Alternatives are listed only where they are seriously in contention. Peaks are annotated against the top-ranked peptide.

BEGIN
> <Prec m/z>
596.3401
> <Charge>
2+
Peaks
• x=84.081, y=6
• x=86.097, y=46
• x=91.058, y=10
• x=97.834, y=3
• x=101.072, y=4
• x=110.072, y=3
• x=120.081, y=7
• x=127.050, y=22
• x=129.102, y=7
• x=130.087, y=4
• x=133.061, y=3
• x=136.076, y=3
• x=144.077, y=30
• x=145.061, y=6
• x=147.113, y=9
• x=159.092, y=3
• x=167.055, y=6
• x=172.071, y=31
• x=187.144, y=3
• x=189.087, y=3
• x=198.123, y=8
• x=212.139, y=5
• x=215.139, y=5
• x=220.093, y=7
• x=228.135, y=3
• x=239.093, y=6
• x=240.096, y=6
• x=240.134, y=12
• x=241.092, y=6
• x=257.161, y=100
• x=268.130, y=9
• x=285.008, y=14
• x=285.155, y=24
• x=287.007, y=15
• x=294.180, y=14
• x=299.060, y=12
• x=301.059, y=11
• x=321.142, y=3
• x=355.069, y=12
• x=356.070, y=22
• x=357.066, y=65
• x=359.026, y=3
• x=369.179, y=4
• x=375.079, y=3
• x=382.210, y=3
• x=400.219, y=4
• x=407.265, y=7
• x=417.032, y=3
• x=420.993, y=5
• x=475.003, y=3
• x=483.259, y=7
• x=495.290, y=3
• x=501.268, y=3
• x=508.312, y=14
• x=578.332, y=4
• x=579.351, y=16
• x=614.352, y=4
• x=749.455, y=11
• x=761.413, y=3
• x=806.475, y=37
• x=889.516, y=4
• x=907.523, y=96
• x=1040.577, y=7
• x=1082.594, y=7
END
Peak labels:
mz,ion
147.113,y1 +K
294.180,y2 +F
407.265,y3 +L
508.312,y4 +T
579.351,y5 +A
749.455,y7 +GI
806.475,y8 +G
907.523,y9 +T
172.071,b1 +(cam)-N
285.155,b2 +L
129.102,y1-H2O
130.087,y1-NH3
889.516,y9-H2O
268.130,b2-NH3
369.179,b3-NH3
144.077,a1
257.161,a2
187.144,internal LT-CO
215.139,internal LT
228.135,internal GGI
84.081,K-NH3 immonium
86.097,L/I immonium
120.081,F immonium
Proposed sequence: (cam)-NLTGGIATLFK
Probability correct: 0.85
Mods: carbamidomethylation on the N-terminus
Formula: C54H90N14O16
Mass error: -0.2 ppm
Cleavages seen: 9 of 10
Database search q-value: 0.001
Source protein: Dihydrolipoyl dehydrogenase (lpdG, Q9I3D1)
Protein positions: 101-111
Order taken from the database: G5-I6

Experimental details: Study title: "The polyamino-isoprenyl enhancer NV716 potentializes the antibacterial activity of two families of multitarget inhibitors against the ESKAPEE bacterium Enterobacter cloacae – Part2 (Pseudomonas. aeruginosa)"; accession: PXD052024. Source organism: Pseudomonas aeruginosa BWHPSA046. Sample conditions: strain: PAO1; material: total cell lysate; extract: streptavidin enrichment of desthiobiotin-clicked proteins. The digest was prepared with trypsin. The peptides were measured on Q Exactive Plus. These are deconvoluted peaks, so an ion of higher charge, the precursor included, can appear at its 1+ m/z.